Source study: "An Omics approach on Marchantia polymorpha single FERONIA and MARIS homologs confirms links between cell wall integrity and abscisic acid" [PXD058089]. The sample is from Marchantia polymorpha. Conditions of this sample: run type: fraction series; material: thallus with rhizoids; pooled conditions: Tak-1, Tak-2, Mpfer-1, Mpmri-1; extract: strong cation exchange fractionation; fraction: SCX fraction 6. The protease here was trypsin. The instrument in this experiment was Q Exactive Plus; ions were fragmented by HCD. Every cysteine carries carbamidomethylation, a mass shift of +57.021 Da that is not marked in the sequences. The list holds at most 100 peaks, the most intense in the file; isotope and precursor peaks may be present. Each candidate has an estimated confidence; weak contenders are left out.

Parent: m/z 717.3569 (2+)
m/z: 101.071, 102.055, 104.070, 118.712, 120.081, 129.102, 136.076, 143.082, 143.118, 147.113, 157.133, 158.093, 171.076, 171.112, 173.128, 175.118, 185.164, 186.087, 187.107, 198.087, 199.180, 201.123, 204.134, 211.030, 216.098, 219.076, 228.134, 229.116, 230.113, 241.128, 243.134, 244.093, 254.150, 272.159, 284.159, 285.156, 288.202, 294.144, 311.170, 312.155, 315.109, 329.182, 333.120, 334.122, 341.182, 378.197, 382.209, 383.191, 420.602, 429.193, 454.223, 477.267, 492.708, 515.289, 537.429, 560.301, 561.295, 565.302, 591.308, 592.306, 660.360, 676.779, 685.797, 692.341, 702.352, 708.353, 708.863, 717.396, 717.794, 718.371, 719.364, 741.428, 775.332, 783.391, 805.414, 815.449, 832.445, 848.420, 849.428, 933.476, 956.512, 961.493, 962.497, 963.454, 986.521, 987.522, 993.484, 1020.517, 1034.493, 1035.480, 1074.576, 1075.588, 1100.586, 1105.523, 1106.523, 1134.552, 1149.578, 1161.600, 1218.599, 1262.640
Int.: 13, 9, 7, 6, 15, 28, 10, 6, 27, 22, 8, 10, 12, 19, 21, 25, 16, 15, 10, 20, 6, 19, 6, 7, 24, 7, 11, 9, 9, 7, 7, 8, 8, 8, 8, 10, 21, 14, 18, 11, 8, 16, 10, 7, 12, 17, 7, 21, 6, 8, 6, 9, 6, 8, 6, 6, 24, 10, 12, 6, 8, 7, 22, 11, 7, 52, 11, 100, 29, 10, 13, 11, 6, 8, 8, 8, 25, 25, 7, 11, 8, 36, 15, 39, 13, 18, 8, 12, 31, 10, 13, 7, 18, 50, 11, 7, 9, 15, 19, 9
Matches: {"QSIAADMGVSGEIR": "almost certain, 99%"}
Chemical formula: C58H100N18O22S
Calculated mass: 1432.6980 Da
Intensity explained: 33%
Backbone bonds with an ion: 9 of 13
Precursor neutral mass: 1432.699 Da
Residues whose order the peaks leave open: Q1-S2, M7-G8, S10-E12
Assignments:
101.071 → a1
102.055 → immonium E
158.093 → y1-NH3
175.118 → y1
198.087 → b2-H2O
216.098 → b2
254.150 → int. SIA-H2O
272.159 → int. SIA
288.202 → y2
311.170 → b3-H2O
312.155 → b3-NH3
329.182 → b3
382.209 → b4-H2O
383.191 → b4-NH3
454.223 → b5-NH3
561.295 → y5
660.360 → y6
708.353 → parent-H2O 2+
848.420 → y8
849.428 → y8 iso1
963.454 → y9
1034.493 → y10
1105.523 → y11
1106.523 → y11 iso1
1218.599 → y12